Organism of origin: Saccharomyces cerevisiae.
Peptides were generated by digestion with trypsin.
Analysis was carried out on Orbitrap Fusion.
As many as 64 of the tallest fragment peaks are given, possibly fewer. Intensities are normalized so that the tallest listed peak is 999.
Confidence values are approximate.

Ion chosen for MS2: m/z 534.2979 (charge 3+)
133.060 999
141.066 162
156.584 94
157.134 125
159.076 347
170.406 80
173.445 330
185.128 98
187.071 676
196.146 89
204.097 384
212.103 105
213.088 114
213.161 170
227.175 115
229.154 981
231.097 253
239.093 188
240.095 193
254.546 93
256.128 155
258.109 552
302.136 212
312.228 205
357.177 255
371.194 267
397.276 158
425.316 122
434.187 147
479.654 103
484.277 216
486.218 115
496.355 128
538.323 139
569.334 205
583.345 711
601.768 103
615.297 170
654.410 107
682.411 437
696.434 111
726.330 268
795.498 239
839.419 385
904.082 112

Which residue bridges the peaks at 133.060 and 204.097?
Gap: 71.037 | Match: alanine (A) | Residue mass: 71.037

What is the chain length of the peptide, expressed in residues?
16 residues.

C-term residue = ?
Residue: asparagine (N).

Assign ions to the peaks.
133.06 = y1, 204.10 = y2, 434.19 = y4, 187.07 = b2, 258.11 = b3, 371.19 = b4, 484.28 = b5, 583.35 = b6, 682.41 = b7, 795.50 = b8, 240.10 = b3-H2O, 159.08 = a2, 157.13 = int(AL-CO), 185.13 = int(AL), 213.09 = int(TE-H2O), 213.16 = int(LV), 227.18 = int(LL), 231.10 = int(TE), 302.14 = int(TEA), 312.23 = int(LVV)

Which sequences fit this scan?
1. GEALLVVLVSSVTEAN [confident]

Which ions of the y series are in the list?
y1, y2 and y4.

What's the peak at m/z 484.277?
Identity of m/z 484.277: b5 - the first 5 residues (GEALL), charge 1+.